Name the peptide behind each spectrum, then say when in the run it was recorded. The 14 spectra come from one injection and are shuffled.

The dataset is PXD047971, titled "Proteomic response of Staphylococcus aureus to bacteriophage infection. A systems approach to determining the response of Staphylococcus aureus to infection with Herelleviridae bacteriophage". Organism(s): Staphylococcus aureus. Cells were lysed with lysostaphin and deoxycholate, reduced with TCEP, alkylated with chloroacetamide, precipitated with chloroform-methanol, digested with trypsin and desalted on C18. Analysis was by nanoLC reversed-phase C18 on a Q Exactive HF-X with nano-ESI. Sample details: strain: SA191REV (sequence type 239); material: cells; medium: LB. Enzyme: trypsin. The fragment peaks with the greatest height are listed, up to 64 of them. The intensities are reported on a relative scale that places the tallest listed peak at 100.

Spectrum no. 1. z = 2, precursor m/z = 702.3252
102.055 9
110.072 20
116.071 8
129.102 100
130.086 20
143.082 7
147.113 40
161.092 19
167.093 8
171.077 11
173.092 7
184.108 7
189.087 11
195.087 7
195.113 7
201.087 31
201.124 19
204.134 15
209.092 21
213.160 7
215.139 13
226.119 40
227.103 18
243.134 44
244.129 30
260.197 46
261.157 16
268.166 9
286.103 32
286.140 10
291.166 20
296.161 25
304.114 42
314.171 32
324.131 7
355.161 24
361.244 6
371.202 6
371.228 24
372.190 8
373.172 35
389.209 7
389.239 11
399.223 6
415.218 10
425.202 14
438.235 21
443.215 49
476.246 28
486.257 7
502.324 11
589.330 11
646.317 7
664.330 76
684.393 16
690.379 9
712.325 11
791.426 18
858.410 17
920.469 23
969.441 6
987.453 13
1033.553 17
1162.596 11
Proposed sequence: TSDIEGHPEFSGK
Estimated confidence: confident
Fragment annotation: 129.102 = y1-H2O, 664.330 = y6, 304.114 = b3, 147.113 = y1, 286.103 = b3-H2O, 438.235 = y4, 291.166 = y3, 130.086 = y1-NH3, 110.072 = immonium H, 161.092 = a2, 858.410 = y8, 204.134 = y2, 987.453 = y9, 189.087 = b2, 171.077 = b2-H2O, 102.055 = immonium E, 646.317 = y6-H2O, 324.131 = int EGH, 969.441 = y9-H2O
RT: 44.5 min

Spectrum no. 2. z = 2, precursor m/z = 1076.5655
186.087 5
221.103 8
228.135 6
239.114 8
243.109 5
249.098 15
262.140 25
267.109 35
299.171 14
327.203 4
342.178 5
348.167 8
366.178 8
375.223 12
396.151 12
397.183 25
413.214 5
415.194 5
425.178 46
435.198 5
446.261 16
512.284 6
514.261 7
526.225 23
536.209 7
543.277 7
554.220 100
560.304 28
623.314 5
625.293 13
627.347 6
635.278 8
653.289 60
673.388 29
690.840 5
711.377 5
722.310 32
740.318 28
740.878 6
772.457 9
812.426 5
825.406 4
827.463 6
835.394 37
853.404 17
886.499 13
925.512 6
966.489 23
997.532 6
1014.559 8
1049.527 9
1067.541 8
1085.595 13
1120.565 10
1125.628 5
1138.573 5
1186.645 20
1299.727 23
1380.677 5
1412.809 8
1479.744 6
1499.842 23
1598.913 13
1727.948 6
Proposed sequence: SAEHEVSILTAQNVLNAIDK
Estimated confidence: confident
Fragment annotation: 554.220 = b5, 653.289 = b6, 425.178 = b4, 835.394 = b8-H2O, 267.109 = int EH, 722.310 = b7-H2O, 673.388 = y6, 560.304 = y5, 740.318 = b7, 397.183 = a4, 262.140 = y2, 1299.727 = y12, 526.225 = a5, 1499.842 = y14, 966.489 = b9, 1186.645 = y11, 853.404 = b8, 446.261 = y4, 249.098 = int EH-H2O, 299.171 = int LNA, 1598.913 = y15, 1085.595 = y10, 886.499 = y8, 625.293 = a6, 375.223 = y3, 396.151 = int EHE, 1120.565 = b11-H2O, 1049.527 = b10-H2O, 772.457 = y7, 239.114 = int EH-CO, 1067.541 = b10, 1014.559 = y9, 635.278 = b6-H2O, 348.167 = int HEV-H2O, 1412.809 = y13, 366.178 = int HEV, 536.209 = b5-H2O, 543.277 = y5-NH3, 1727.948 = y16, 997.532 = y18++, 1479.744 = b14, 228.135 = int LN, 186.087 = int NA, 342.178 = int QNV, 690.840 = b13++, 1380.677 = b13, 413.214 = int AQNV, 243.109 = int QN, 415.194 = int TAQN, 1138.573 = b11, 327.203 = int NVL, 825.406 = a8
RT: 95.8 min

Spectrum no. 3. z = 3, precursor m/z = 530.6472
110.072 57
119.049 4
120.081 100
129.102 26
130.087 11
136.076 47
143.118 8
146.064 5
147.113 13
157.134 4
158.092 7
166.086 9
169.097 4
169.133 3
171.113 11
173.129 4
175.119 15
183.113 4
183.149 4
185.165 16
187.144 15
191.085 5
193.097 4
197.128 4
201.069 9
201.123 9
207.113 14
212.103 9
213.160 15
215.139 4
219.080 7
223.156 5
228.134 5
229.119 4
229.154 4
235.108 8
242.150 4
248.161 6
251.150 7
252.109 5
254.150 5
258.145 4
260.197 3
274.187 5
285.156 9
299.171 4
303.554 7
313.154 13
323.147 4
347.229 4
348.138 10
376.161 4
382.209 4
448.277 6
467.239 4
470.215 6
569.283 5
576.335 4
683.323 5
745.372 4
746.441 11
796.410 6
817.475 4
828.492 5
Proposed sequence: VLVLGAGYAGLQTVTK
Estimated confidence: confident
Fragment annotation: 136.076 = immonium Y, 129.102 = y1-H2O, 185.165 = a2, 213.160 = b2, 147.113 = y1, 130.087 = y1-NH3, 746.441 = y7, 448.277 = y4, 248.161 = y2, 299.171 = int GLQ, 576.335 = y5, 817.475 = y8, 347.229 = y3, 242.150 = int LGA
Likely interfering peptide: HNAFVNIHLIKPFLNTLK [z=4] - 252.109 = b2, 260.197 = y2, 323.147 = b3, 470.215 = b4, 569.283 = b5, 683.323 = b6, 796.410 = b7
RT: 89.4 min

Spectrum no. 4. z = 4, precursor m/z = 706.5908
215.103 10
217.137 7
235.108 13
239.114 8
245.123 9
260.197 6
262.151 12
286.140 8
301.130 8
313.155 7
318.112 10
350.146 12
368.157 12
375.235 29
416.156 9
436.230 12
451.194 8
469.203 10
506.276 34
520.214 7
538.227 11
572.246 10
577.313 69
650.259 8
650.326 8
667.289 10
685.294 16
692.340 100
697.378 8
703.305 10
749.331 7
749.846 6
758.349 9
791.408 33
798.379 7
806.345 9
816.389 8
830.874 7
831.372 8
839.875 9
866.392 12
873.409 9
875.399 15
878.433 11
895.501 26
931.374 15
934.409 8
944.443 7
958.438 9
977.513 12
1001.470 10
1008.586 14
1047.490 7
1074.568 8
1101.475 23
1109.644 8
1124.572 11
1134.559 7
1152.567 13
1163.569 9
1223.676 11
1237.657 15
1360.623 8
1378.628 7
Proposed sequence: ETHTSFLGAGVYDHYAPSVVDAMISR
Estimated confidence: confident
Fragment annotation: 692.340 = y6, 577.313 = y5, 506.276 = y4, 791.408 = y7, 375.235 = y3, 685.294 = b6-H2O, 875.399 = b16++, 235.108 = b4++, 368.157 = b3, 866.392 = b16-H2O++, 262.151 = y2, 977.513 = y9, 350.146 = b3-H2O, 538.227 = b5-H2O, 1001.470 = b10, 215.103 = int VD, 703.305 = b6, 469.203 = b4, 318.112 = int DAM, 245.123 = y2-NH3, 873.409 = b8, 958.438 = b18-H2O++, 839.875 = b15++, 758.349 = b14++, 416.156 = int YDH, 239.114 = int TH, 1074.568 = y10, 451.194 = b4-H2O, 301.130 = int HY, 1360.623 = b13-H2O, 816.389 = b7, 831.372 = b15-H2O++ iso1, 286.140 = int VDA, 1378.628 = b13, 944.443 = b9, 798.379 = b7-H2O, 1134.559 = y21++, 830.874 = b15-H2O++
Likely interfering peptide: FTGEVEVVDGGFR [z=2] - 436.230 = y4, 650.326 = y6, 878.433 = y8, 1163.569 = y11
RT: 94.1 min

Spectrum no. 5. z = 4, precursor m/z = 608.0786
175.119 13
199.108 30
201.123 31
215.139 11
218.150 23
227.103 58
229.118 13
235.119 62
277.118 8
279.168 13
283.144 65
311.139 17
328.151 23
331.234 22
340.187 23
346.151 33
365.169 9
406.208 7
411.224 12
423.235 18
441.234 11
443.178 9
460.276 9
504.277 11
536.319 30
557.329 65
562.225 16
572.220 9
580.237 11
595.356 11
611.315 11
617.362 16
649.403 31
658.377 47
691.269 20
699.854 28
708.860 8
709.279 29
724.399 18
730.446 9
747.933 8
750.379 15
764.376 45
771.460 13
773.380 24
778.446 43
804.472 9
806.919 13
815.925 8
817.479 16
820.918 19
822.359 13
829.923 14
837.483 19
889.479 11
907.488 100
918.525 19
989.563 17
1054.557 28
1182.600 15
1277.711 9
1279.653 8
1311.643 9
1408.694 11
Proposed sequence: HPETDEIIIRPDELITPEIAK
Estimated confidence: confident
Fragment annotation: 557.329 = y5, 235.119 = b2, 227.103 = int PE, 658.377 = y6, 764.376 = b13-H2O++, 346.151 = b3-H2O, 201.123 = y2-NH3, 199.108 = int TP, 709.279 = b6, 699.854 = b12-H2O++, 773.380 = b13++, 218.150 = y2, 340.187 = int PEI, 328.151 = int PET, 331.234 = y3, 691.269 = b6-H2O, 820.918 = b14-H2O++, 562.225 = b5-H2O, 617.362 = y16+++, 829.923 = b14++, 771.460 = y7, 822.359 = b7, 279.168 = y5++, 411.224 = int PEIA, 441.234 = int ITPE, 215.139 = int IT, 580.237 = b5, 460.276 = y4, 572.220 = int PETDE, 443.178 = int PETD, 804.472 = y14++, 708.860 = b12++, 747.933 = y13++
RT: 88.8 min

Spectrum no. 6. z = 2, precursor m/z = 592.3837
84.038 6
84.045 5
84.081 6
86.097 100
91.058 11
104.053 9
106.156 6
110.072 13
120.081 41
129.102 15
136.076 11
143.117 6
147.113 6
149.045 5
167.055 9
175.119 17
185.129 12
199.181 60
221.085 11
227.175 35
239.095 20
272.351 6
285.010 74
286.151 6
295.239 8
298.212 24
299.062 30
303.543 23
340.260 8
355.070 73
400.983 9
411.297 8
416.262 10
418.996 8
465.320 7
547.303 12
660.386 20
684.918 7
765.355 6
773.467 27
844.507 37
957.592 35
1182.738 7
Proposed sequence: LLLALLMLQR
Estimated confidence: confident
Fragment annotation: 86.097 = immonium L/I, 199.181 = a2, 844.507 = y7, 227.175 = b2, 957.592 = y8, 773.467 = y6, 298.212 = int LLA, 660.386 = y5, 175.119 = y1, 185.129 = int LA, 547.303 = y4, 416.262 = y3, 104.053 = immonium M, 411.297 = b4, 340.260 = b3, 286.151 = y2-NH3, 84.045 = immonium Q-NH3
RT: 118.3 min

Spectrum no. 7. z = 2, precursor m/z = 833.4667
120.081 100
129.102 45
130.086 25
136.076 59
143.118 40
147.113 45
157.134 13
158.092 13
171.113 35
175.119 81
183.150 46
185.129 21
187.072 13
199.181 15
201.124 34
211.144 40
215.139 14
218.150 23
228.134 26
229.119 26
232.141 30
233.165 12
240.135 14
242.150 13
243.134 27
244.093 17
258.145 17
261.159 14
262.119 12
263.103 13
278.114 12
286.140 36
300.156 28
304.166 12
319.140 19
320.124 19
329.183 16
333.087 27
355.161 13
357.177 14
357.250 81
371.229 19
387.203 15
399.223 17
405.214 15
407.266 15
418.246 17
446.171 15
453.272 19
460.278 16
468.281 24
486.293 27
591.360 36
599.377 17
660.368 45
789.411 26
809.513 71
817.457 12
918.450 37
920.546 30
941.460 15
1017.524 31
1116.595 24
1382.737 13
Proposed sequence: GLIGDC[Carbamidomethyl]IQPIIEPIK
Estimated confidence: confident
Fragment annotation: 357.250 = y3, 809.513 = y7, 129.102 = y1-H2O, 147.113 = y1, 143.118 = a2, 286.140 = int IGD, 171.113 = b2, 920.546 = y8-NH3, 486.293 = y4, 333.087 = int GDC[Carbamidomethyl], 130.086 = y1-NH3, 468.281 = y4-H2O, 453.272 = int PIIE, 599.377 = y5, 399.223 = int LIGD, 446.171 = int IGDC[Carbamidomethyl], 1382.737 = y12
RT: 96.5 min

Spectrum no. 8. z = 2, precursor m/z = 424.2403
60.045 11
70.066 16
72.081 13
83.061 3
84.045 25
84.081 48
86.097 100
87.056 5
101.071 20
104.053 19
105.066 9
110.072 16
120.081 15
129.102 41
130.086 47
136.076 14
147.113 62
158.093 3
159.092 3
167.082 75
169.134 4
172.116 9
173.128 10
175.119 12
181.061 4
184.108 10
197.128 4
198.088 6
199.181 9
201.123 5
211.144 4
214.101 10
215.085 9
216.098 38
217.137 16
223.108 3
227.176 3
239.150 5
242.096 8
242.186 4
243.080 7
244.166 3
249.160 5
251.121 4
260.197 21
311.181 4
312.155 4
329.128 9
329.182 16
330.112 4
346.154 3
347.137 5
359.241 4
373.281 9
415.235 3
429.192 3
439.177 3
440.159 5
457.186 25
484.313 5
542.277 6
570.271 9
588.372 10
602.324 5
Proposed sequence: QMSQLLK
Estimated confidence: confident
Fragment annotation: 86.097 = immonium L/I, 147.113 = y1, 84.081 = immonium K-NH3, 130.086 = y1-NH3, 129.102 = y1-H2O, 216.098 = int SQ, 457.186 = b4-H2O, 84.045 = immonium Q-NH3, 260.197 = y2, 101.071 = a1, 104.053 = immonium M, 329.182 = int SQL, 60.045 = immonium S, 588.372 = y5, 329.128 = b3-H2O, 373.281 = y3, 570.271 = b5-H2O, 199.181 = int LL-CO, 242.096 = b2-H2O, 243.080 = b2-NH3, 198.088 = int SQ-H2O, 347.137 = b3, 484.313 = y4-NH3, 242.186 = y2-H2O, 330.112 = b3-NH3, 227.176 = int LL, 415.235 = parent-H2O++
RT: 51.8 min

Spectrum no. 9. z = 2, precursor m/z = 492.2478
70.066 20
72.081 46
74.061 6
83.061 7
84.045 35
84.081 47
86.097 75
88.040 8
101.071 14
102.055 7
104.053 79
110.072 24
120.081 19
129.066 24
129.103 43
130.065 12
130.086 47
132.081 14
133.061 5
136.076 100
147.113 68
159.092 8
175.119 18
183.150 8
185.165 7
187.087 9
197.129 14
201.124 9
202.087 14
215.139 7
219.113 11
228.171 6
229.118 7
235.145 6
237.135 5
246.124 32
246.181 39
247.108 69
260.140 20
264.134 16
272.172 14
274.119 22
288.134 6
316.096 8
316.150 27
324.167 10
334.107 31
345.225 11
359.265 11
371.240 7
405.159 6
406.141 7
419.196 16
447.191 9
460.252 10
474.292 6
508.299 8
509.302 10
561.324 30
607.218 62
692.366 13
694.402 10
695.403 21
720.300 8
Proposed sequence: QYMSDIVK
Estimated confidence: confident
Fragment annotation: 136.076 = immonium Y, 104.053 = immonium M, 86.097 = immonium L/I, 147.113 = y1, 607.218 = b5-H2O, 84.081 = immonium K-NH3, 130.086 = y1-NH3, 72.081 = immonium V, 129.103 = y1-H2O, 246.181 = y2, 84.045 = immonium Q-NH3, 334.107 = int MSD, 561.324 = y5, 316.150 = int SDI, 274.119 = b2-H2O, 264.134 = a2, 101.071 = a1, 692.366 = y6, 359.265 = y3, 201.124 = int DI-CO, 447.191 = int MSDI, 316.096 = int MSD-H2O, 720.300 = b6-H2O, 88.040 = immonium D, 406.141 = b3-NH3, 229.118 = int DI, 474.292 = y4, 228.171 = y2-H2O, 405.159 = b3-H2O
RT: 56.3 min

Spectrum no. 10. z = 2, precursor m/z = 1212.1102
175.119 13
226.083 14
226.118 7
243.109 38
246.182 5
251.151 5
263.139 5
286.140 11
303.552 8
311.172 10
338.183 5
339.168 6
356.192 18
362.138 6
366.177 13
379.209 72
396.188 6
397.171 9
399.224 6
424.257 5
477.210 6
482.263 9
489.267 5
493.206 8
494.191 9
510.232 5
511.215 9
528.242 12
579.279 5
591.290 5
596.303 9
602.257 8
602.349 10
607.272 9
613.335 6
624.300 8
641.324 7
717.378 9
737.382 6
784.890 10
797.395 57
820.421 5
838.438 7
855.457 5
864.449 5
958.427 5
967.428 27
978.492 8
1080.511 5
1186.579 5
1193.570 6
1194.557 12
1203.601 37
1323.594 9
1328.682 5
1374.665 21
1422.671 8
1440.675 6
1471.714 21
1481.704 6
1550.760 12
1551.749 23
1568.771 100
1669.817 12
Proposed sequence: NQLGDLLTPPGNPQNFDLNEVK
Estimated confidence: confident
Fragment annotation: 1568.771 = y14, 243.109 = b2, 1203.601 = y10, 1551.749 = y14-NH3, 1471.714 = y13, 1374.665 = y12, 356.192 = b3, 226.083 = b2-NH3, 366.177 = int PPGN, 1669.817 = y15, 1550.760 = y14-H2O, 528.242 = b5, 286.140 = int LGD, 784.890 = y14++, 602.349 = y5, 717.378 = y6, 511.215 = b5-NH3, 602.257 = int PQNFD, 624.300 = b6-NH3, 978.492 = y8, 641.324 = b6, 838.438 = b8-NH3, 226.118 = int PQ, 339.168 = b3-NH3, 396.188 = b4-NH3, 613.335 = a6, 737.382 = b7-NH3, 399.224 = int LGDL, 246.182 = y2, 855.457 = b8, 1186.579 = y10-NH3, 489.267 = y4, 591.290 = int PPGNPQ, 864.449 = y7, 338.183 = b3-H2O, 510.232 = b5-H2O
RT: 96.9 min

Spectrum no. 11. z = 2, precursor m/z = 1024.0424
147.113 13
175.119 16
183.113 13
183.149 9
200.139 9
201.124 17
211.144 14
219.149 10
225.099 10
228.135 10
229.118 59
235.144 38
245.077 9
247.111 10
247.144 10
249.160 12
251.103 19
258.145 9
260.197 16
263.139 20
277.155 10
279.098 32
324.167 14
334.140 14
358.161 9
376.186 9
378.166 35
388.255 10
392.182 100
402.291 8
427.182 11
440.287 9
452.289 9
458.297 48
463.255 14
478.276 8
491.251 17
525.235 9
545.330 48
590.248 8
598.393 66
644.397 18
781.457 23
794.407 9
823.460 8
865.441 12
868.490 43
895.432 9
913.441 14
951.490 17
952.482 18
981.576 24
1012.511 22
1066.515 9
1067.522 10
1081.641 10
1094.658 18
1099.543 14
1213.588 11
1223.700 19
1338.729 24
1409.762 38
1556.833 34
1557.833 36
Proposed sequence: IDYVFADELLSHVSPTIK
Estimated confidence: confident
Fragment annotation: 392.182 = b3, 229.118 = b2, 458.297 = y4, 545.330 = y5, 868.490 = y8, 235.144 = int YV-CO, 1409.762 = y13, 1557.833 = y14 iso1, 378.166 = int DYV, 1556.833 = y14, 279.098 = int DY, 1338.729 = y12, 981.576 = y9, 781.457 = y7, 263.139 = int YV, 251.103 = int DY-CO, 1223.700 = y11, 644.397 = y6, 1094.658 = y10, 201.124 = a2, 491.251 = b4, 260.197 = y2, 324.167 = int SHV, 334.140 = int FAD, 463.255 = a4, 147.113 = y1, 225.099 = int SH, 219.149 = int VF-CO, 247.144 = int VF, 1067.522 = b9 iso1, 358.161 = int DEL, 525.235 = int DYVF, 245.077 = int DE, 1066.515 = b9, 440.287 = y4-H2O
RT: 106.0 min

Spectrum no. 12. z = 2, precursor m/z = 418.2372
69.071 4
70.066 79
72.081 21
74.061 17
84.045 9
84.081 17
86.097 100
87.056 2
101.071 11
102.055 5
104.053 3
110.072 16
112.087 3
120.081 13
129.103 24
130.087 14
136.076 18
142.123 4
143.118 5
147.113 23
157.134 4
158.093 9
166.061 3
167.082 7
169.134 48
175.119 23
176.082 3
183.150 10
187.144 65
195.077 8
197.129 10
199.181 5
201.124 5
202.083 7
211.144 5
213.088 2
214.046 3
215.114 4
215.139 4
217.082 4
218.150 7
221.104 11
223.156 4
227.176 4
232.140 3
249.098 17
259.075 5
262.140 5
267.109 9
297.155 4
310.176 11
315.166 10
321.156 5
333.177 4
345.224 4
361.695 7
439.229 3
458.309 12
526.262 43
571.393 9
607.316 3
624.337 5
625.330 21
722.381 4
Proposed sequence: LPVSTYR
Estimated confidence: confident
Fragment annotation: 86.097 = immonium L/I, 70.066 = immonium P, 169.134 = int PV-CO, 526.262 = y4, 175.119 = y1, 72.081 = immonium V, 625.330 = y5, 136.076 = immonium Y, 74.061 = immonium T, 183.150 = a2, 197.129 = int PV, 158.093 = y1-NH3, 361.695 = y6++, 211.144 = b2, 321.156 = y2-NH3, 722.381 = y6, 439.229 = y3, 112.087 = immonium R-NH3, 607.316 = y5-H2O
RT: 47.2 min

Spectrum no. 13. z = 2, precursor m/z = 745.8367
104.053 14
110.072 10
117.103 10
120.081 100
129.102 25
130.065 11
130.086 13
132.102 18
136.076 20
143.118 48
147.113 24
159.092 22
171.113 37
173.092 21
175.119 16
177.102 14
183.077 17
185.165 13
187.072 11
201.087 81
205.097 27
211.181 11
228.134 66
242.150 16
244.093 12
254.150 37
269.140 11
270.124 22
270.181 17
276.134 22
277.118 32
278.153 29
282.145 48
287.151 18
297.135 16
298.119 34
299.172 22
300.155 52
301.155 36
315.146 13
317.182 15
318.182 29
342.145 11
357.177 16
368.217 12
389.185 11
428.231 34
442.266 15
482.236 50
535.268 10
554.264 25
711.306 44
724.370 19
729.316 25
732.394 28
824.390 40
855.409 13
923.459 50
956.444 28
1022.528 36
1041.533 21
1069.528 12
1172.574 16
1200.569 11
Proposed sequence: FGSTNEMGIFEMK
Estimated confidence: confident
Fragment annotation: 120.081 = immonium F, 278.153 = y2, 205.097 = b2, 129.102 = y1-H2O, 554.264 = y4, 147.113 = y1, 724.370 = y6, 104.053 = immonium M, 177.102 = a2, 130.086 = y1-NH3, 855.409 = y7, 389.185 = y3-H2O
Likely interfering peptide: GIEGLVVIGGDGSYR [z=2] - 171.113 = b2, 175.119 = y1, 300.155 = b3, 357.177 = b4, 482.236 = y4, 711.306 = y7, 824.390 = y8, 923.459 = y9, 1022.528 = y10
RT: 86.5 min

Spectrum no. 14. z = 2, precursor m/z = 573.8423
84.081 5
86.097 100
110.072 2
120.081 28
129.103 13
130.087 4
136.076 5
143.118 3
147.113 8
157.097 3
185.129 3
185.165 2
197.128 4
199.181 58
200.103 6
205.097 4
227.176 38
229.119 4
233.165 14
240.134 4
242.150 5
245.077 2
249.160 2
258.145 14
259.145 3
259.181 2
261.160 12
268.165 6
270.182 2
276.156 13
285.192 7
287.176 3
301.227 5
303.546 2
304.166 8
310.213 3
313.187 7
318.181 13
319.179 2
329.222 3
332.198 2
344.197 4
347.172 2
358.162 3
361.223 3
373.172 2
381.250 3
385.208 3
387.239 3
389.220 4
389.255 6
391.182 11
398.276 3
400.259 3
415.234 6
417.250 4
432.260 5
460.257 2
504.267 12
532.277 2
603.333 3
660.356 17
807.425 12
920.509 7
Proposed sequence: LLLFGVLDEK
Estimated confidence: confident
Fragment annotation: 86.097 = immonium L/I, 199.181 = a2, 227.176 = b2, 120.081 = immonium F, 660.356 = y6, 233.165 = int LF-CO, 258.145 = y2-H2O, 276.156 = y2, 318.181 = int LFG, 129.103 = y1-H2O, 807.425 = y7, 504.267 = y4, 261.160 = int LF, 391.182 = y3, 147.113 = y1, 304.166 = int FGV, 920.509 = y8, 84.081 = immonium K-NH3, 417.250 = int LFGV, 130.087 = y1-NH3, 229.119 = int LD, 205.097 = int FG, 157.097 = int GV, 603.333 = y5, 385.208 = int GVLD, 358.162 = int LDE, 245.077 = int DE, 270.182 = int GVL, 373.172 = y3-H2O
RT: 104.9 min